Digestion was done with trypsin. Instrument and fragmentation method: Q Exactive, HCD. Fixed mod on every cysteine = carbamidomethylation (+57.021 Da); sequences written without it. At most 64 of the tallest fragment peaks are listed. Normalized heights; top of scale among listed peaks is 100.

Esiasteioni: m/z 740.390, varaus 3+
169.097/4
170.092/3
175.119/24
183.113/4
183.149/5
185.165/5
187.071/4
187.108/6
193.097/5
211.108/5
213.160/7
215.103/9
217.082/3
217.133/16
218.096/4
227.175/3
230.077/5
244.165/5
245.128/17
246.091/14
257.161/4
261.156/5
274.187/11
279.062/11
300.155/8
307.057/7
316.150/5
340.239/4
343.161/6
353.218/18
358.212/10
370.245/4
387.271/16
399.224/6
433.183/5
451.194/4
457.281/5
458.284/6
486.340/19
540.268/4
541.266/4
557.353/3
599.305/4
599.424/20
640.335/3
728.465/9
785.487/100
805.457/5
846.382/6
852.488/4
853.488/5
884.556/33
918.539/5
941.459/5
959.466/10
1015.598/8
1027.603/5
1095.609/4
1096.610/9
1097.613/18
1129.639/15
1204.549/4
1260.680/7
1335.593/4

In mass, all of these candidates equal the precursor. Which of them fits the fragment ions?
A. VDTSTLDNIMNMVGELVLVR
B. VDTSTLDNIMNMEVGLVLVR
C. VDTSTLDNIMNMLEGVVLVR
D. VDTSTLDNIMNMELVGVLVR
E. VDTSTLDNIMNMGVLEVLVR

VDTSTLDNIMNMVGELVLVR, choice A. b and y ions matched in the spectrum: 17 for A, 15 for B, 14 for C, 14 for D and 15 for E.

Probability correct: 0.90
Annotated peaks: 175.119 = y1+, 274.187 = y2+, 387.271 = y3+, 486.340 = y4+, 599.424 = y5+, 728.465 = y6+, 785.487 = y7+, 884.556 = y8+, 1015.598 = y9+, 1129.639 = y10+, 1260.680 = y11+, 215.103 = b2+, 316.150 = b3+, 846.382 = b8+, 959.466 = b9+, 1204.549 = b11+, 1335.593 = b12+, 257.161 = y2-NH3+, 370.245 = y3-NH3+, 599.305 = b6-H2O+, 941.459 = b9-H2O+, 187.108 = a2+, 185.165 = int LV-CO, 187.071 = int GE, 213.160 = int LV, 217.082 = int DT, 218.096 = int MN-CO, 230.077 = int DN, 246.091 = int MN, 300.155 = int GEL, 343.161 = int LDN, 399.224 = int VGEL